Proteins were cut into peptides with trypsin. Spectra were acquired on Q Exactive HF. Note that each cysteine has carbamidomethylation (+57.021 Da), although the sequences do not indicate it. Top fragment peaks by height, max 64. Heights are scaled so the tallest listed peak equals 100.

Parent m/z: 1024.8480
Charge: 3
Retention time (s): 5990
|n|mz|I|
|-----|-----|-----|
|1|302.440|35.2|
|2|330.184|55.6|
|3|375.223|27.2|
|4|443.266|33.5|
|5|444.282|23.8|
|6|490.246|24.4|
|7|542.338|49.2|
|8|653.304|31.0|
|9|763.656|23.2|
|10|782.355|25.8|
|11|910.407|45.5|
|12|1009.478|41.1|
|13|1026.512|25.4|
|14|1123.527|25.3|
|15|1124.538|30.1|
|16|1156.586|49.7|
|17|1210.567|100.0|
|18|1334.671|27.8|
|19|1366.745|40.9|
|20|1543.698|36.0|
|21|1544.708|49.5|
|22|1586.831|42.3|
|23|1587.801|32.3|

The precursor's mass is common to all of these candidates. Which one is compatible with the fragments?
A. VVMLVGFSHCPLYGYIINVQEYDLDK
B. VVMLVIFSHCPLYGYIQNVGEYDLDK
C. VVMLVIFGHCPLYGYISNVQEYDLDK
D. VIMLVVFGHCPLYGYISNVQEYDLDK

C (VVMLVIFGHCPLYGYISNVQEYDLDK).

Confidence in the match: very strong, 99%
Explained peaks:
375.22  y3
490.25  y4
653.30  y5
782.36  y6
910.41  y7
1009.48  y8
1123.53  y9
1210.57  y10
1543.70  y13
330.18  b3
443.27  b4
542.34  b5
1156.59  b10
1366.75  b12
1586.83  b14
1124.54  y9 iso1
1544.71  y13 iso1